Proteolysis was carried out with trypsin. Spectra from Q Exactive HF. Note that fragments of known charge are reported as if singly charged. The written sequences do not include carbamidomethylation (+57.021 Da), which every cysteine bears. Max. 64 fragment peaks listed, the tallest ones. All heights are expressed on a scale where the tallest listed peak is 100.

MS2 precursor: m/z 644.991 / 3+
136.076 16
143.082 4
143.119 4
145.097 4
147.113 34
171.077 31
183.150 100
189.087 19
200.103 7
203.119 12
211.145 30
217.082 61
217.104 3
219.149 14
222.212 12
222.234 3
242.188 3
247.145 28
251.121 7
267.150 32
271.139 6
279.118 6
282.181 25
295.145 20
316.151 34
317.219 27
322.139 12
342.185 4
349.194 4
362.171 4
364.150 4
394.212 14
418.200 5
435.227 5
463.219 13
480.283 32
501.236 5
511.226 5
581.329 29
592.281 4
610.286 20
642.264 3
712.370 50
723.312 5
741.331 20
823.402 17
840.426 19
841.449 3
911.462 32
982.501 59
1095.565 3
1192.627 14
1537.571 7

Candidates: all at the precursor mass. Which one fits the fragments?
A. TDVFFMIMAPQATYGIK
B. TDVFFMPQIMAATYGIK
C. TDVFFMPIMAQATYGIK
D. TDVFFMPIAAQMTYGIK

Answer: D
Matched b and y fragment ions: 10 for A, 11 for B, 12 for C and 14 for D.

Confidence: very high, 99%
Peak identities: immonium Y at 136.076; internal AA at 143.082; y1 at 147.113; internal PI-CO at 183.150; a2 at 189.087; internal AQ at 200.103; internal PI at 211.145; b2 at 217.082; internal VF-CO at 219.149; y2-H2O at 242.188; internal VF at 247.145; internal FM-CO at 251.121; internal FF-CO at 267.150; internal AAQ at 271.139; internal FM at 279.118; internal PIA at 282.181; internal FF at 295.145; b3 at 316.151; y3 at 317.219; internal TYG at 322.139; internal MPI at 342.185; internal DVF at 362.171; internal VFF at 394.212; a4 at 435.227; b4 at 463.219; y4 at 480.283; y5 at 581.329; b5-H2O at 592.281; b5 at 610.286; y6 at 712.370; b6-H2O at 723.312; b6 at 741.331; y7-NH3 at 823.402; y7 at 840.426; y8 at 911.462; y9 at 982.501; y11 at 1192.627